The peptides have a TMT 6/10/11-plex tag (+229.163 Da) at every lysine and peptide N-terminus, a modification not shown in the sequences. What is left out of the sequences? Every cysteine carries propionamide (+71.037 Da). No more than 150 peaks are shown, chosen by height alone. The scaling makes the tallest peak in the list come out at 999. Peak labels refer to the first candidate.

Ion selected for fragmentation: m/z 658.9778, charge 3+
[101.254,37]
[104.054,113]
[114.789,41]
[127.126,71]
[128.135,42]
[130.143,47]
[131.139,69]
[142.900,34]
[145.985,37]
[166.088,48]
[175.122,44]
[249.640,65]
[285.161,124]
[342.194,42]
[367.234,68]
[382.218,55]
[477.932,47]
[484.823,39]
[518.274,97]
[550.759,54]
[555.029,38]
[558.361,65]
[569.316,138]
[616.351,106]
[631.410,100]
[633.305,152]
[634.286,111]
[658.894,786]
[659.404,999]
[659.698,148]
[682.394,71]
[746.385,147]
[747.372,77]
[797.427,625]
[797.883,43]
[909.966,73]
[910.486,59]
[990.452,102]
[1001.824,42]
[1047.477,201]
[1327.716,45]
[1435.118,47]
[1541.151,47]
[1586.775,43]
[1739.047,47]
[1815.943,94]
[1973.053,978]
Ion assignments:
y1 +R	175.12
y4 +TQN	518.27
y5 +D	633.31
y6 +I	746.39
y8 +N[Deamidated]E	990.45
y9 +G	1047.48
b1 +H	367.23
b2++ +M	249.64
b3 +A	569.32
b3++	285.16
b4 +L	682.39
b5 +D	797.43
b8++ +MGN[Deamidated]	550.76
imm(M)	104.05
reporter	127.13
reporter	128.14
reporter	130.14
reporter	131.14
Proposed sequence: HMALDMGN[Deamidated]EIDTQNR [very high, 98%]
Calculated monoisotopic mass: 1973.9138 Da | Mass error: -1.1 ppm | Taxon: Mus musculus | Observed mass: 1973.912 Da | Order not shown by the fragments: T12-N14

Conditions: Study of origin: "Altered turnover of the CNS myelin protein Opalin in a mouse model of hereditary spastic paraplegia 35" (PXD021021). The biological source of the sample is Mus musculus. Conditions of this sample: material: brain myelin; mixed conditions: wild type and FA2H knockout at 6, 13 and 17 months. Protein cleavage by trypsin. Acquisition instrument: LTQ Orbitrap Velos. These are deconvoluted peaks, so an ion of higher charge, the precursor included, can appear at its 1+ m/z.